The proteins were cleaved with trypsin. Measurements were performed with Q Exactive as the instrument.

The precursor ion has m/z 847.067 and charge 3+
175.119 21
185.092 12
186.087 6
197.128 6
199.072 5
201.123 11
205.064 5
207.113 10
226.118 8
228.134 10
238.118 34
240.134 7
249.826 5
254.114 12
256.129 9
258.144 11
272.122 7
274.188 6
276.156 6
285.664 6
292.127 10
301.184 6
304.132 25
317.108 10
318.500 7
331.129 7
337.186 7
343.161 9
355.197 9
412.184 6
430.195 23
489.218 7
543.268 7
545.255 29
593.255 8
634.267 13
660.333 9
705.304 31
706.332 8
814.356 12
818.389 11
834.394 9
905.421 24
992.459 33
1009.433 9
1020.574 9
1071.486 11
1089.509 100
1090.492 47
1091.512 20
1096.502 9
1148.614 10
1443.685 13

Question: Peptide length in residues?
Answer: 23 residues in total.

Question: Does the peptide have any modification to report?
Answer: No reportable modification.

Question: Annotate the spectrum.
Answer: internal PS = 185.09; internal AN = 186.09; internal VP = 197.13; b2 = 201.12; internal PGT-H2O = 238.12; internal PSS-H2O = 254.11; internal PGT = 256.13; y2-H2O = 258.14; internal PSS = 272.12; y2 = 276.16; internal YQ = 292.13; internal SND = 317.11; internal NDL = 343.16; internal PGTV = 355.20; b4-H2O = 412.18; b4 = 430.20; b5 = 543.27; y10++ = 545.26; y5 = 634.27; y6 = 705.30; b6 = 706.33; y7 = 818.39; b7 = 834.39; y8 = 905.42; y9 = 992.46; y10-H2O = 1071.49; y10 = 1089.51; b9 = 1096.50; y14 = 1443.69

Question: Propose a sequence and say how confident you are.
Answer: ISNDLYQFDPGTVPSSLANEDEK
Match confidence: 99%

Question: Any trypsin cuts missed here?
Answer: It has none.

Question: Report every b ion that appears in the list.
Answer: b2, b4, b5, b6, b7 and b9.

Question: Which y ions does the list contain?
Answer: y2, y5, y6, y7, y8, y9, y10 and y14.

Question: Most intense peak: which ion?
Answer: The ion y10 accounts for m/z 1089.509: the last 10 residues (PSSLANEDEK), charge 1+.